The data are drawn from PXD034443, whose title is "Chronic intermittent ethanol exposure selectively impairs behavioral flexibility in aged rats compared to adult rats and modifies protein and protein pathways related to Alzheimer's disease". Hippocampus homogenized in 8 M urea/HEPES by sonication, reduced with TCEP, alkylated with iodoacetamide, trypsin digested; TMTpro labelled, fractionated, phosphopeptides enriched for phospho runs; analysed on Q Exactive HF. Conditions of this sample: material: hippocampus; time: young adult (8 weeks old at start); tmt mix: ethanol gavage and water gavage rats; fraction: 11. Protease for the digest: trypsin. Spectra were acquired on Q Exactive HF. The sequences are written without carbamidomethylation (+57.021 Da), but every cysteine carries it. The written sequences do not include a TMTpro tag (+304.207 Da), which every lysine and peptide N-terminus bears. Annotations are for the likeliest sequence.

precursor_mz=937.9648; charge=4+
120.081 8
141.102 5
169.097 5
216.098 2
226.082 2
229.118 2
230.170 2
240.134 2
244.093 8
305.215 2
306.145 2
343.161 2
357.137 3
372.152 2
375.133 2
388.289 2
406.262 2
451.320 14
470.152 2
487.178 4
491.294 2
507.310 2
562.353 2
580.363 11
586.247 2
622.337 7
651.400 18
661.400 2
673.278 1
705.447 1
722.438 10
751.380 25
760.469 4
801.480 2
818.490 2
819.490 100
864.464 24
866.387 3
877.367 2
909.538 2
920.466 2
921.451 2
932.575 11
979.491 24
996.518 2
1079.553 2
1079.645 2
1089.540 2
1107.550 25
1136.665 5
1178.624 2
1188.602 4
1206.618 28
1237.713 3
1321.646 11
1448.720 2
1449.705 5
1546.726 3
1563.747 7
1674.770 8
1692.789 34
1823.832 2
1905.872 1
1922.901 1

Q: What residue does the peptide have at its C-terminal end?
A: K (lysine).

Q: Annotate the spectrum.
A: 819.49 y5 | 1692.79 b12 | 1206.62 b8 | 1107.55 b7 | 751.38 b4 | 979.49 b6 | 864.46 b5 | 651.40 y3 | 451.32 y1 | 580.36 y2 | 1321.65 b9 | 932.58 y6 | 722.44 y4 | 244.09 int. DQ | 120.08 F immonium | 1674.77 b12-H2O | 622.34 b3 | 1563.75 b11 | 169.10 int. PA | 1449.71 b10 | 1136.67 y8 | 141.10 int. PA-CO | 487.18 int. DQNE | 1188.60 b8-H2O | 1237.71 y9 | 1546.73 b11-NH3 | 240.13 int. PAA | 801.48 y5-H2O | 305.22 tag ion | 406.26 b1 | 1079.55 a7 | 1079.65 y7 | 229.12 int. LD | 562.35 y2-H2O | 1089.54 b7-H2O | 507.31 b2 | 216.10 int. SQ | 306.15 int. TGF | 375.13 int. NEM | 372.15 int. QNE | 343.16 int. DQV | 1823.83 b13 | 1178.62 a8 | 1922.90 b14 | 1905.87 b14-NH3

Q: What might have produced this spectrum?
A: TTDELDQVDQNEMVSASESQTGFLPAAEK
Confidence: 99%

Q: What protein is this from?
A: High affinity cationic amino acid transporter 1 (Slc7a1, P30823), residues 441 to 469.